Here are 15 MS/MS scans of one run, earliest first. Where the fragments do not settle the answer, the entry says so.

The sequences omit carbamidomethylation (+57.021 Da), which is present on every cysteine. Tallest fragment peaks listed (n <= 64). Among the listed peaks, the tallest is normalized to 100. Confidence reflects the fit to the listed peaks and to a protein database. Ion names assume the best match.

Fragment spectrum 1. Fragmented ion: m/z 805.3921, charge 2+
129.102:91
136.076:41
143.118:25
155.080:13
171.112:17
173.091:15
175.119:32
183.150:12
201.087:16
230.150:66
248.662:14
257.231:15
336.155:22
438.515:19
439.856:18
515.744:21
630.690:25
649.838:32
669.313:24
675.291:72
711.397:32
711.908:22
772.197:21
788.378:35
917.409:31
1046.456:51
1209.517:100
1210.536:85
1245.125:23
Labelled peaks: y1 +R = 175.119; y5 = 675.291; y6 +L = 788.378; y7 +E = 917.409; y8 +E = 1046.456; y9 +Y = 1209.517; y10++ +K = 669.313; b2 +GI = 171.112; a2 = 143.118; TK internal = 230.150; imm(Y) = 136.076
Sequence: GITKYEELPENCR as its M+1 isotope (confidence 99%)
Elemental formula: C68H109N19O24S
Protein's organism: Anaerostipes caccae
Order not fixed by the main ion series: G1-I2, P9-C12

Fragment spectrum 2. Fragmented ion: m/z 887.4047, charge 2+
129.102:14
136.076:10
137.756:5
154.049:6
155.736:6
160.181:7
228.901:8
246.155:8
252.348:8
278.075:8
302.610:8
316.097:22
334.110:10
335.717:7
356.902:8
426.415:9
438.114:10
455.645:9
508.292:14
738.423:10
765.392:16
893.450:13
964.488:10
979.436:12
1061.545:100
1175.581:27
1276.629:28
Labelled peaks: y2 +AR = 246.155; y4 +YV = 508.292; y7 +AAD = 765.392; y8 +Q = 893.450; y9 +A = 964.488; y10 +P = 1061.545; y11 +N = 1175.581; y12 +T = 1276.629; b3 +DSM = 334.110; b3-H2O = 316.097; imm(Y) = 136.076
Sequence: DSMYTNPAQAADYVAR as its M+1 isotope (confidence 99%)
Elemental formula: C75H113N21O27S
Protein's organism: Anaerostipes caccae
Order not fixed by the main ion series: D1-M3, A10-D12, Y13-V14, A15-R16

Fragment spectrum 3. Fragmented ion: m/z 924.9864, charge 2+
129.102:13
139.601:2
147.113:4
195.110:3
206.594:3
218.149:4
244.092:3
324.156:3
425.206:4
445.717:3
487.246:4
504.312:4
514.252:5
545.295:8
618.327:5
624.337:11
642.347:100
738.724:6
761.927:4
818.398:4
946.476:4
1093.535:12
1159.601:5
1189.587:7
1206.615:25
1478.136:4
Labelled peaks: y1 +K = 147.113; y2 +A = 218.149; y5 +PET = 545.295; y6 +P = 642.347; y10 = 1159.601; b5 = 618.327; b7 +AE = 818.398; b8 +Q = 946.476; b9 +F = 1093.535; b10 +I = 1206.615; y1-H2O = 129.102; y6-H2O = 624.337; b10-NH3 = 1189.587; NE internal = 244.092; PPE internal = 324.156; PPET internal = 425.206
Sequence: KFVNEAEQFIPPETAK as its M+1 isotope (confidence 99%)
Elemental formula: C85H130N20O26
Protein's organism: Anaerostipes caccae
Order not fixed by the main ion series: K1-E5, P12-T14

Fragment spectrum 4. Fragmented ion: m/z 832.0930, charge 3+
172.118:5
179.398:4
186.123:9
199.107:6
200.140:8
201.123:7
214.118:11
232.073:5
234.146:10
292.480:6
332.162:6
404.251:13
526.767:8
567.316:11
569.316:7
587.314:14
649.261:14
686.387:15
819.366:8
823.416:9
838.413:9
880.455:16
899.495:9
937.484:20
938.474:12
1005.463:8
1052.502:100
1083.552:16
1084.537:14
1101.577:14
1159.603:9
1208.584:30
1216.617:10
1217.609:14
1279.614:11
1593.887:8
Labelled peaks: y2 +SK = 234.146; y4 +VA = 404.251; y5 +Y = 567.316; y9 = 823.416; y10 +G = 880.455; y11 +G = 937.484; y12 +N(deam) = 1052.502; y14 +GV = 1208.584; y15 +A = 1279.614; b6 = 587.314; b7 +V = 686.387; b9 +NV = 899.495; y19-H2O++ = 838.413; b11-H2O = 1083.552; b11-NH3 = 1084.537; VN-CO internal = 186.123; SI internal = 201.123; VN internal = 214.118
Sequence: NKSGSIVNVDSIAGVN(deam)GGGGAAYVASK as its M+1 isotope (confidence 90%)
Elemental formula: C105H173N31O39
Protein's organism: Anaerostipes caccae
Order not fixed by the main ion series: N1-I6, N8-V9, D10-I12, G14-V15, G19-A22, V24-A25, S26-K27

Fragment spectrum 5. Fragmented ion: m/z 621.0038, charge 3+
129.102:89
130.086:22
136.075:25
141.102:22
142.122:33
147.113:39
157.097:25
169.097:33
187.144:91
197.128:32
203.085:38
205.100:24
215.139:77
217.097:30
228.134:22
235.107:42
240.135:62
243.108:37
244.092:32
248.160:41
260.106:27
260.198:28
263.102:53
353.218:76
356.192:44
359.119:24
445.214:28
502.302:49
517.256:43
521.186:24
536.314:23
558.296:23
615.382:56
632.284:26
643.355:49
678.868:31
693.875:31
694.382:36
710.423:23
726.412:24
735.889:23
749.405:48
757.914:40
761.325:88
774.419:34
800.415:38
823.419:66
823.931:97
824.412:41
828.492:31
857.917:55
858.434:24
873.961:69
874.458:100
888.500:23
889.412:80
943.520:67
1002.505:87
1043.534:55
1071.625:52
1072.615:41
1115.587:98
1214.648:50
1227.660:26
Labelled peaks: y1 +K = 147.113; y2 +I = 260.198; y4 +NQ = 502.302; y5 +I = 615.382; y7 +NV = 828.492; y8 +D = 943.520; y9 +K = 1071.625; y9++ = 536.314; y12++ +DSI = 693.875; y13++ +Q = 757.914; y15++ +TM = 873.961; b2 +IT = 215.139; y1-H2O = 129.102; y1-NH3 = 130.086; y13-NH3++ = 749.405; b2-H2O = 197.128; a2 = 187.144; INQ internal = 356.192; y12++ 13C = 694.382; y15++ 13C = 874.458
Sequence: ITMQDSIKDNVINQIK as its M+1 isotope (confidence 99%)
Elemental formula: C79H138N22O27S
Protein's organism: Anaerostipes caccae
Order not fixed by the main ion series: D5-I7, N10-V11, N13-Q14

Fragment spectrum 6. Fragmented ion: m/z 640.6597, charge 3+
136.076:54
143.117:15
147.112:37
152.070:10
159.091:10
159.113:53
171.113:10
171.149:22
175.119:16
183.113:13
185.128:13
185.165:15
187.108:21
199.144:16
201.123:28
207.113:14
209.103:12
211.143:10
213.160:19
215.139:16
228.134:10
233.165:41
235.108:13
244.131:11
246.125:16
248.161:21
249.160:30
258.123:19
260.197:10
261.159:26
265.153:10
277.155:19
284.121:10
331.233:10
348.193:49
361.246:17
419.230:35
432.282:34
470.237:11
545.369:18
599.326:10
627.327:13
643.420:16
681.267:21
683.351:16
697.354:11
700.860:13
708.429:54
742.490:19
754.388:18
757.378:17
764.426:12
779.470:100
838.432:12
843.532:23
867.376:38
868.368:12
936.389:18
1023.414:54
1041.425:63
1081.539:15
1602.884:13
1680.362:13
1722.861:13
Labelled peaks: y1 +K = 147.112; y2 +T = 248.161; y3 +I = 361.246; y4 +A = 432.282; y5 +I = 545.369; y6 +Y = 708.429; y7 +A = 779.470; b2 +SV = 187.108; b7 = 867.376; b9 +SS = 1041.425; b3-H2O = 284.121; b8-H2O = 936.389; b9-H2O = 1023.414; a2 = 159.113; VA-CO internal = 143.117; VA internal = 171.113; IA internal = 185.128; AY-CO internal = 207.113; IT internal = 215.139; AY internal = 235.108; YI-CO internal = 249.160; YI internal = 277.155; AYI internal = 348.193; AYIA internal = 419.230; imm(Y) = 136.076
Sequence: SVDRYMDSSVAYIAITK as its M+1 isotope (confidence 99%)
Elemental formula: C84H135N21O28S
Protein's organism: Anaerostipes caccae
Order not fixed by the main ion series: S1-V2, D3-D7

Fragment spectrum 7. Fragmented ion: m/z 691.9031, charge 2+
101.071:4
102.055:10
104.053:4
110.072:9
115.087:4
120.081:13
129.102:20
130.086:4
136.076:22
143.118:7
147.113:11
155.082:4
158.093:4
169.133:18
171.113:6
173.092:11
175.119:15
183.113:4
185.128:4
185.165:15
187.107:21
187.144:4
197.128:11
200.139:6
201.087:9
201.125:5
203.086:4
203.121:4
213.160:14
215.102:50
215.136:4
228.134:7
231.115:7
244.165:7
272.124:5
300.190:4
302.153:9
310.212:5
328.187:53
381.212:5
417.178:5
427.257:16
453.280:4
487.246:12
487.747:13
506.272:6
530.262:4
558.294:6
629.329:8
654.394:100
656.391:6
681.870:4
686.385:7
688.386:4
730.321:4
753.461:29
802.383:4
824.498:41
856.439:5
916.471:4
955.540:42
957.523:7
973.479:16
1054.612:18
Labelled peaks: y1 +R = 175.119; y6 = 654.394; y7 +V = 753.461; y8 +A = 824.498; y9 +M = 955.540; y10 +V = 1054.612; b2 +DV = 215.102; b3 +I = 328.187; b4 +V = 427.257; b5 +M = 558.294; b6 +A = 629.329; y1-NH3 = 158.093; y4-NH3 = 453.280; a2 = 187.107; a3 = 300.190; AV-CO internal = 143.118; VP-CO internal = 169.133; AV internal = 171.113; VI-CO internal = 185.165; VP internal = 197.128; MA internal = 203.086; VM-CO internal = 203.121; VI internal = 213.160; VM internal = 231.115; VMA internal = 302.153; VPSP internal = 381.212; imm(M) = 104.053
Sequence: DVIVMAVPSPVVR as its M+1 isotope (confidence 99%)
Elemental formula: C62H108N16O17S
Protein's organism: Anaerostipes caccae
Order not fixed by the main ion series: D1-V2, P8-V12

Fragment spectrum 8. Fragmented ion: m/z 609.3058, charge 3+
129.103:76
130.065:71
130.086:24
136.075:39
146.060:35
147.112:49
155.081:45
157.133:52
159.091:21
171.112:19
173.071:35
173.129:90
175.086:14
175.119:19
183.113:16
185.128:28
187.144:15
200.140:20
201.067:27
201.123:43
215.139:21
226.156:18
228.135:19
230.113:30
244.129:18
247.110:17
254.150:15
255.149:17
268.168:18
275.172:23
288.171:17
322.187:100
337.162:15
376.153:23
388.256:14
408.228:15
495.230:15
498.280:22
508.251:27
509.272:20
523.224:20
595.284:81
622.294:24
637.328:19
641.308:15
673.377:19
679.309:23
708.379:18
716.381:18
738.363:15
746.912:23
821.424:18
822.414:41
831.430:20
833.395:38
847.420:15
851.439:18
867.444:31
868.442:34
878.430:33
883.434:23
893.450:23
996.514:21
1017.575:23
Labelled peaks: y1 +R = 175.119; y2 +F = 322.187; y4 +AD = 508.251; y5 +S = 595.284; y6 +L = 708.379; y7 +N = 822.414; y8 +A = 893.450; b2 +VM(ox) = 247.110; b3 +E = 376.153; b4 +F = 523.224; b5 +V = 622.294; b6 +G = 679.309; b8 +PG = 833.395; y14-H2O++ = 716.381; b2-CH4SO = 183.113; a4 = 495.230; GVA internal = 228.135; VGP internal = 254.150
Sequence: VM(ox)EFVGPGVANLSADFR as its M+1 isotope (confidence 99%)
Elemental formula: C81H125N21O25S
Protein's organism: Anaerostipes caccae
Order not fixed by the main ion series: V1-M2, P7-G8, A14-D15

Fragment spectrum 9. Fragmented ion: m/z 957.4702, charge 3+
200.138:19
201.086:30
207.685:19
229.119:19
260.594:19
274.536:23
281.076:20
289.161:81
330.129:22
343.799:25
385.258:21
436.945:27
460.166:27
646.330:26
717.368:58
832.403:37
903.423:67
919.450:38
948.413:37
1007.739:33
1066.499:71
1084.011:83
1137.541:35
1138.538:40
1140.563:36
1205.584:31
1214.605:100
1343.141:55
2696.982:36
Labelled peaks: y2 +NR = 289.161; y5 +NKD = 646.330; y6 +A = 717.368; y7 +D = 832.403; y8 +A = 903.423; y9 +Y = 1066.499; y10 +A = 1137.541; y19++ = 1084.011; y20++ +I = 1140.563; y23++ +EEF = 1343.141; y21-NH3++ = 1205.584; AE internal = 201.086; AEE internal = 330.129; y10 13C = 1138.538
Sequence: IAEEFISDQEIKDTLAYADANKDNR as its M+1 isotope (confidence 90%)
Elemental formula: C123H193N33O46
Protein's organism: Anaerostipes caccae
Order not fixed by the main ion series: I1-A2, E3-F5, S7-L15, N21-D23, N24-R25

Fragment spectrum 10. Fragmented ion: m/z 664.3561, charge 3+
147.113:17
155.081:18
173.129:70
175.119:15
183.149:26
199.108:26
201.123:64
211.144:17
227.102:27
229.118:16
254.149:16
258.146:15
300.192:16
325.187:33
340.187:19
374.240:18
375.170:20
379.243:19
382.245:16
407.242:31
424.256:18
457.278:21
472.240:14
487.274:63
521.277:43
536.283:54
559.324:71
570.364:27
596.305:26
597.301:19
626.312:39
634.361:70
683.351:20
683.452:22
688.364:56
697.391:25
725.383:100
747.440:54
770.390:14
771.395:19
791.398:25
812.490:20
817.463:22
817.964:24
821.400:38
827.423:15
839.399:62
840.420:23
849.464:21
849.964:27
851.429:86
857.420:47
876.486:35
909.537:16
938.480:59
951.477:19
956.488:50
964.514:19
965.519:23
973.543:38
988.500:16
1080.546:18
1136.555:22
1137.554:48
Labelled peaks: y1 +R = 175.119; y5 = 559.324; y6 +E = 688.364; y7 +Y = 851.429; y8 +I = 964.514; y10 +GD = 1136.555; b2 +SI = 201.123; b3 +V = 300.192; y14-H2O++ = 771.395; a2 = 173.129; PLN internal = 325.187; EPL internal = 340.187; PLNV internal = 424.256; PLNVGD internal = 596.305; y8 13C = 965.519; y10 13C = 1137.554
Sequence: SIVEPLNVGDIYEGEVVR as its M+3 isotope (confidence 90%)
Elemental formula: C88H142N22O30
Protein's organism: Anaerostipes caccae
Order not fixed by the main ion series: S1-I2, E4-V8, G9-D10, G14-V17

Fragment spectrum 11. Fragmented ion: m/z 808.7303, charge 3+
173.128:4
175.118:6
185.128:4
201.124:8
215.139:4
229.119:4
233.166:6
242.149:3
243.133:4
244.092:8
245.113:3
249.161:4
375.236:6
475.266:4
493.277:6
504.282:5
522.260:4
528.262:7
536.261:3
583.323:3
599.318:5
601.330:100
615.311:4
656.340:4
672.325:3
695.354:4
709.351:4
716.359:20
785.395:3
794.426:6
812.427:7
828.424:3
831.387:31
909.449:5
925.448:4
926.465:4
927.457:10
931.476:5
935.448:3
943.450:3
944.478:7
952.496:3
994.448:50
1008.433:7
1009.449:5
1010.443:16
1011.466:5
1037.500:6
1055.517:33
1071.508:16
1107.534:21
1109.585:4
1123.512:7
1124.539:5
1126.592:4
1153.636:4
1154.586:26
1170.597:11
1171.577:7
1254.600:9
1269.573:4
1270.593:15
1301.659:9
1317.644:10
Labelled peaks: none
Sequence: no reliable match

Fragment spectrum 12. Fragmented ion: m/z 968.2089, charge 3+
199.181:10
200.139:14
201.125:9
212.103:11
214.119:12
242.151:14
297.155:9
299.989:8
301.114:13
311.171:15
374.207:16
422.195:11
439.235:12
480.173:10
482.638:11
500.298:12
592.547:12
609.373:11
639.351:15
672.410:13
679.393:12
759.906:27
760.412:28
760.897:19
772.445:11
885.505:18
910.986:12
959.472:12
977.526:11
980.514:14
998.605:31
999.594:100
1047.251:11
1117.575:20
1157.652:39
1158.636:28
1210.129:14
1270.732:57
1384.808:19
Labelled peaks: y9 = 999.594; y9++ = 500.298; y11 +SA = 1157.652; y12 +I = 1270.732; b2 +NV = 214.119; b6 = 609.373; b7 +Y = 772.445; b8 +I = 885.505; b9 +I = 998.605; b13++ = 759.906; IS internal = 201.125; PN internal = 212.103; QI internal = 242.151; PNV internal = 311.171; PIY internal = 374.207; PNVQTV internal = 639.351; b13++ 13C = 760.412
Sequence: NVGKPIYIIYDNQIISAPNVQTVITK as its M+1 isotope (confidence 90%)
Elemental formula: C133H217N33O39
Protein's organism: Anaerostipes caccae
Order not fixed by the main ion series: N1-V2, G3-I6, Y10-Q13, S16-A17, P18-K26

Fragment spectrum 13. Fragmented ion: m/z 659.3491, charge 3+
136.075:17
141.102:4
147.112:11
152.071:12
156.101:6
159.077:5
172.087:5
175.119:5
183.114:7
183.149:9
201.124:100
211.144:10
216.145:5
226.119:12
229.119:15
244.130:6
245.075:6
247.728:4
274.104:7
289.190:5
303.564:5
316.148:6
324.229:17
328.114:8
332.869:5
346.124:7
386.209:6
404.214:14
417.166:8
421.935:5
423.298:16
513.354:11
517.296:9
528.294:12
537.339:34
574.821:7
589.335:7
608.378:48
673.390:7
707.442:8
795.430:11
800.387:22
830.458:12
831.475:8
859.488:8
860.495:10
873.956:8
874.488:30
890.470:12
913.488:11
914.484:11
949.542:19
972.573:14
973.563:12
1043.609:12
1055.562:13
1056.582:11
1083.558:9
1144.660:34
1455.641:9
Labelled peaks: y1 +K = 147.112; y3 +QE = 404.214; y4 +L = 517.296; y7 +VDK = 859.488; y8 +I = 972.573; y9 +A = 1043.609; y10 +T = 1144.660; y15++ = 830.458; y16++ +S = 873.956; b2 +DL = 229.119; b3 +S = 316.148; y3-H2O = 386.209; a2 = 201.124; SAD internal = 274.104; DET-H2O internal = 328.114; DET internal = 346.124; y7 13C = 860.495
Sequence: DLSADETVTAIVDKLQEK as its M+1 isotope (confidence 99%)
Elemental formula: C84H143N21O33
Protein's organism: Anaerostipes caccae
Order not fixed by the main ion series: D1-L2, A4-V8, V12-K14, Q16-E17

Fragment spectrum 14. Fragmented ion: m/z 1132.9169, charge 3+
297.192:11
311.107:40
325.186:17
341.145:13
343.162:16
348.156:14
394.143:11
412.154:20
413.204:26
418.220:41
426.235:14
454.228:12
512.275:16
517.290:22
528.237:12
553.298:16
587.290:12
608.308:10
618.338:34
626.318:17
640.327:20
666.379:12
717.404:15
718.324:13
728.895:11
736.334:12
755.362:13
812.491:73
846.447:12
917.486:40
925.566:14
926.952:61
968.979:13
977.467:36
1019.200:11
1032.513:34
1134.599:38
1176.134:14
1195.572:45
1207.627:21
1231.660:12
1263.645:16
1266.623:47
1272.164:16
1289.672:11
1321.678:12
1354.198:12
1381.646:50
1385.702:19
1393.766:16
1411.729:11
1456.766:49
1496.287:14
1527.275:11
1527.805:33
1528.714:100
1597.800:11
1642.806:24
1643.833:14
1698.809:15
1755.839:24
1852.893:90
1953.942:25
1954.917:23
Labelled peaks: y7 = 812.491; y8 +L = 925.566; y13 = 1456.766; y13++ = 728.895; y21++ = 1207.627; y24++ +EVQ = 1385.702; y27++ +PSV = 1527.275; b4 = 343.162; b7 +PSV = 626.318; b8 +E = 755.362; b7-H2O = 608.308; b13-NH3 = 1266.623
Sequence: GVADPSVEVQFGPNIKDWPEM(ox)SALPENLVLK as its M+1 isotope (confidence 55%); else none of these (confidence 45%)

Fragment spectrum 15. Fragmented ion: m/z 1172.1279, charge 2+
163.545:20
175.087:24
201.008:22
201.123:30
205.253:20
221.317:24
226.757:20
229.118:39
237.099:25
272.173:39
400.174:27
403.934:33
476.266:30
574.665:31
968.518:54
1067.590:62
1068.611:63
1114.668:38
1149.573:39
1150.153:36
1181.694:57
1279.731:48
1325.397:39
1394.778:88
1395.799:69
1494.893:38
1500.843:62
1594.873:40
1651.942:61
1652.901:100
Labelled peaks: y2 +PR = 272.173; y9 = 968.518; y10 +V = 1067.590; y12 +VL = 1279.731; y13 +D = 1394.778; y15 +TV = 1594.873; y16 +G = 1651.942; b2 +EV = 229.118; a2 = 201.123
Sequence: EVVDTFGTVDVLVNNAGINIPR as its M+1 isotope (confidence 90%)
Elemental formula: C103H168N28O34
Order not fixed by the main ion series: E1-V2, V3-F6, T8-V9, V11-L12, N14-I20, P21-R22

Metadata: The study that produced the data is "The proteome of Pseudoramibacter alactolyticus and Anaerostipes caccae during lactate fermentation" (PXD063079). Species listed for the study: Anaerostipes caccae and Pseudoramibacter alactolyticus. Recorded for this sample: material: cells; time: mid-exponential phase. Protein cleavage by trypsin. Acquisition: HCD on Q Exactive.